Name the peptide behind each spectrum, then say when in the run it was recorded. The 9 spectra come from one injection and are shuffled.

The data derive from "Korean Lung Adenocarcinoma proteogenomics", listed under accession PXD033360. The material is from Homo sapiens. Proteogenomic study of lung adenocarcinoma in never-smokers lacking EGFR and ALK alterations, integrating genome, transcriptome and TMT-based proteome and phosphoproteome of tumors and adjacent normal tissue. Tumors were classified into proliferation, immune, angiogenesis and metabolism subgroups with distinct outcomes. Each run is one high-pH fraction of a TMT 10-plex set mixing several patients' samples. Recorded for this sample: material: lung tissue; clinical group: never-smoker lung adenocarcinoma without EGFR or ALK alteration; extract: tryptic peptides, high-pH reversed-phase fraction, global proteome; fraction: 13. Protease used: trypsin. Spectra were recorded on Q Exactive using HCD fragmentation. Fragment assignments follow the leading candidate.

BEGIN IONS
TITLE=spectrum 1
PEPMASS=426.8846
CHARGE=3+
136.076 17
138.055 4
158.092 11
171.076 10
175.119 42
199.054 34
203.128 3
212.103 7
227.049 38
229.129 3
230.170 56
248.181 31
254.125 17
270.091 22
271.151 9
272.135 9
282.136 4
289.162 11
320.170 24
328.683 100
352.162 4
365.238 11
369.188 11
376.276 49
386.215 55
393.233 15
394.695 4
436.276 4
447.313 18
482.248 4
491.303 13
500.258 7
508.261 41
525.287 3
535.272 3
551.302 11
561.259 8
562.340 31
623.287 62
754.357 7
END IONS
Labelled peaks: y1 +R 175.119; y2 +N 289.162; y3 +P 386.215; y5(2+) +NR 328.683; b1 +(+229.16)-Y 393.233; b2 +D 508.261; b3 +D 623.287; y1-17 158.092; y2-18 271.151; y2-17 272.135; y3-17 369.188; y4-17 525.287; y5-17(2+) 320.170; y6-17 754.357; a1 365.238; int. PN 212.103; int. NRPN 482.248; Y immonium 136.076; intact tag 230.170
Sequences that fit:
- (+229.16)-YDDNRPNR - confident
Eluted at 65.5 min

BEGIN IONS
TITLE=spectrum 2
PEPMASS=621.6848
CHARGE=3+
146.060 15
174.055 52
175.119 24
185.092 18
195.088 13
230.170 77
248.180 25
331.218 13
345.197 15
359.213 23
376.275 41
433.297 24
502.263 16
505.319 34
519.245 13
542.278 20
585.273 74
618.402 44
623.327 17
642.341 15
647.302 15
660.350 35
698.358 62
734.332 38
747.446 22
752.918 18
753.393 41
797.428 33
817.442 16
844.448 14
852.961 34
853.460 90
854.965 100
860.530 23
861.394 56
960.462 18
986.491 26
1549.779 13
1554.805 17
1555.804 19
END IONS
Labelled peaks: y1 +K(+229.16) 376.275; y2 +E 505.319; y3 +L 618.402; y4 +E 747.446; y5 +L 860.530; y10(2+) 752.918; b1 +(+229.16)-E 359.213; b2 +C(+57.02) 519.245; b3 +Q 647.302; b4 +S 734.332; b6(2+) +LR 502.263; b8(2+) +LE 623.327; b6-17 986.491; a1 331.218; intact tag 230.170
Sequences that fit:
- (+229.16)-EC(+57.02)QSLRLELEK(+229.16) - confident
Eluted at 130.6 min

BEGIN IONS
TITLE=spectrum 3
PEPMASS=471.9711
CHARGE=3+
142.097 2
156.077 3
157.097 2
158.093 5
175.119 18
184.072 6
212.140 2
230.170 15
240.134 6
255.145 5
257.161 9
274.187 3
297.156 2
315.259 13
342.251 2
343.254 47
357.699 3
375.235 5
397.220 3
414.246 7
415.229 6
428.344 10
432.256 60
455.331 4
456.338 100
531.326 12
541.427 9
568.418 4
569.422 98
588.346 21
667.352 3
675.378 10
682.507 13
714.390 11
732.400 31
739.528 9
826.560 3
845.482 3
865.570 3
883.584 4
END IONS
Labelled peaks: y1 +R 175.119; y2 +V 274.187; y3 +T 375.235; y4 +G 432.256; y5 +V 531.326; y6 +G 588.346; y7 +S 675.378; y8 +G 732.400; y9 +L 845.482; b1 +(+229.16)-L 343.254; b2 +L 456.338; b3 +L 569.422; b4 +L 682.507; b5 +G 739.528; b6 +S 826.560; b7 +G 883.584; y1-17 158.093; y2-17 257.161; y4-18 414.246; y4-17 415.229; y8-18 714.390; y8-18(2+) 357.699; b7-18 865.570; a1 315.259; a2 428.344; a3 541.427; int. GV 157.097; intact tag 230.170
Sequences that fit:
- (+229.16)-LLLLGSGVGTVR - confident
Eluted at 164.0 min

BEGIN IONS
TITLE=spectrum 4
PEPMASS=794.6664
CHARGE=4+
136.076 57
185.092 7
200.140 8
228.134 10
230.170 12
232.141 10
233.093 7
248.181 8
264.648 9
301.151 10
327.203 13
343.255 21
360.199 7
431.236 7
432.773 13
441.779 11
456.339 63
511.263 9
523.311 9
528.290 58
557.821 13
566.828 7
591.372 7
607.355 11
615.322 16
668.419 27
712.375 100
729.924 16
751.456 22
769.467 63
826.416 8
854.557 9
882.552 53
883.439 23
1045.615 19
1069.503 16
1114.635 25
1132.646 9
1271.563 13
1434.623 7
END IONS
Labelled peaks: y2 +GR 232.141; y3 +Q 360.199; y4 +A 431.236; y5 +P 528.290; y5(2+) 264.648; y6 +S 615.322; y7 +P 712.375; y8 +N 826.416; y9 +G 883.439; y11 +GE 1069.503; y13 +SD 1271.563; y14 +Y 1434.623; b1 +(+229.16)-L 343.255; b2 +I 456.339; b4 +PD 668.419; b5 +T 769.467; b6 +L 882.552; b7 +Y 1045.615; b8 +S 1132.646; y5-17 511.263; b5-18 751.456; b8-18 1114.635; a6 854.557; int. PS 185.092; int. NL-28 200.140; int. NL 228.134; int. SVN 301.151; int. VNL 327.203; Y immonium 136.076; intact tag 230.170
Sequences that fit:
- (+229.16)-LIPDTLYSVNLVALYSDGEGNPSPAQGR - confident
Eluted at 180.1 min

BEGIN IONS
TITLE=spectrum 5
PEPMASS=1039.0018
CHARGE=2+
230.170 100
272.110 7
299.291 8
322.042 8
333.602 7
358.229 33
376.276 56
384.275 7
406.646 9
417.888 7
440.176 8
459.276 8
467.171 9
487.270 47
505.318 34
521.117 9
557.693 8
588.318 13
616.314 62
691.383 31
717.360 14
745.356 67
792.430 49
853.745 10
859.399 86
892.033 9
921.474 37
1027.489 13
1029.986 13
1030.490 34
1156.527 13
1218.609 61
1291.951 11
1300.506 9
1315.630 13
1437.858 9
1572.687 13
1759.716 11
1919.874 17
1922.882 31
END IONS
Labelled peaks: y1 +K(+229.16) 376.276; y2 +E 505.318; y4 +GE 691.383; y5 +T 792.430; y6 +E 921.474; y9 +PAE 1218.609; b1 +(+229.16)-Q 358.229; b2 +E 487.270; b3 +E 616.314; b4 +E 745.356; b5 +N 859.399; b7 +PA 1027.489; b8 +E 1156.527; b12 1572.687; y10-17 1315.630; a2 459.276; a3 588.318; a4 717.360; p-17(2+) 1030.490; intact tag 230.170
Sequences that fit:
- (+229.16)-QEEENPAEETGEEK(+229.16) - confident
Eluted at 100.9 min

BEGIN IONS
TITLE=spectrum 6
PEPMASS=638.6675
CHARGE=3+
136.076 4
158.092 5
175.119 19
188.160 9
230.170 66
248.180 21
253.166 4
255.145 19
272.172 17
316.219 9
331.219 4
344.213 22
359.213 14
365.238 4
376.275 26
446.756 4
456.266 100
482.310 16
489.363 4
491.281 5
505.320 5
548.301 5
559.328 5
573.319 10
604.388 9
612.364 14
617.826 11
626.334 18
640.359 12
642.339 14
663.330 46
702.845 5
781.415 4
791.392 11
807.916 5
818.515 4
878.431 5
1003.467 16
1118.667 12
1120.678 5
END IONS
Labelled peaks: y1 +R 175.119; y2 +P 272.172; y4 +PI 482.310; y5 +C(+57.02) 642.339; y7(2+) +IR 456.266; y10(2+) +QPD 626.334; b1 +(+229.16)-N 344.213; b2 +F 491.281; b3 +G 548.301; b4 +D 663.330; b5 +Q 791.392; b7 +PD 1003.467; y1-17 158.092; y2-17 255.145; y6-17 781.415; y10-17(2+) 617.826; a1 316.219; intact tag 230.170
Sequences that fit:
- (+229.16)-NFGDQPDIRC(+57.02)PIPR - confident
Eluted at 125.7 min

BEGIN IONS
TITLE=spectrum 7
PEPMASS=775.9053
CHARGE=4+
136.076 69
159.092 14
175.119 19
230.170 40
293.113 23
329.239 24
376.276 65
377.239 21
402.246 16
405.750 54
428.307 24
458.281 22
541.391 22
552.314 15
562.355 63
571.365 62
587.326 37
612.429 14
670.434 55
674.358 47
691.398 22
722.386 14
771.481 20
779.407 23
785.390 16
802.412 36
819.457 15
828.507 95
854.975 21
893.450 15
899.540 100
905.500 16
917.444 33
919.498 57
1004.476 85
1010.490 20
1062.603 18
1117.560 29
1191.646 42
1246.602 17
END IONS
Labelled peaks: y1 +K(+229.16) 376.276; y2 +W 562.355; y3 +C(+57.02) 722.386; y4 +G 779.407; y5 +N 893.450; b1 +(+229.16)-V 329.239; b2 +V 428.307; b3 +L 541.391; b4 +A 612.429; b6 +TD 828.507; b14(2+) 819.457; b15(2+) +A 854.975; b16(2+) +E 919.498; y6-18 1004.476; y8-17 1246.602; W immonium 159.092; intact tag 230.170
Sequences that fit:
- (+229.16)-VVLATDPDADRLAAAELQENGC(+57.02)WK(+229.16) - confident
Eluted at 161.8 min

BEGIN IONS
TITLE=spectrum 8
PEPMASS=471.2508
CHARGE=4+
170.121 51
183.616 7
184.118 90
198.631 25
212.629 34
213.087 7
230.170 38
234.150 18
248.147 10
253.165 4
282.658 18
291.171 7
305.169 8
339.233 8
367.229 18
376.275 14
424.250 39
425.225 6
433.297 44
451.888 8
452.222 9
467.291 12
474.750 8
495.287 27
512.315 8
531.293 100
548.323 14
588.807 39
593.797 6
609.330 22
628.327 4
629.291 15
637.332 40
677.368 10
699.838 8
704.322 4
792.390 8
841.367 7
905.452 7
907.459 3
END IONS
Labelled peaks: y1 +K(+229.16) 376.275; y2 +G 433.297; y3 +D 548.323; y4 +E 677.368; y5 +D 792.390; y6(2+) +R 474.750; y7(2+) +L 531.293; y8(2+) +D 588.807; y9(2+) +P 637.332; y9(3+) 425.225; b1 +(+229.16)-H 367.229; b1(2+) 184.118; b2 +G 424.250; b2(2+) 212.629; b3 +A 495.287; b3(2+) 248.147; b4 +N 609.330; b4(2+) 305.169; y9-18(2+) 628.327; a1 339.233; a3 467.291; int. PD 213.087; intact tag 230.170
Sequences that fit:
- (+229.16)-HGANPDLRDEDGK(+229.16) - confident
Eluted at 83.1 min

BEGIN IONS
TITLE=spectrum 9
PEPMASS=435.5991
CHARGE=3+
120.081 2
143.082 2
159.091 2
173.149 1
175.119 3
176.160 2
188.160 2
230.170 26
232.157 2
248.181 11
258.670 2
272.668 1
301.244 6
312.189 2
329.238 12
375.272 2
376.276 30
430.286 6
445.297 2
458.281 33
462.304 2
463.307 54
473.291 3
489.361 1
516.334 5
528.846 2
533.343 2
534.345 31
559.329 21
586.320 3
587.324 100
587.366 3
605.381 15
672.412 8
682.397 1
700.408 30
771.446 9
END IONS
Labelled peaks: y1 +K(+229.16) 376.276; y2 +S 463.307; y2(2+) 232.157; y3 +A 534.345; y4 +A 605.381; b1 +(+229.16)-V 329.238; b2 +E 458.281; b3 +E 587.324; b4 +I 700.408; b5 +A 771.446; y2-18 445.297; y3-18 516.334; y3-18(2+) 258.670; y4-18 587.366; b4-18 682.397; a1 301.244; a2 430.286; a3 559.329; a4 672.412; int. AA 143.082; intact tag 230.170
Sequences that fit:
- (+229.16)-VEEIAASK(+229.16) - confident
Eluted at 122.2 min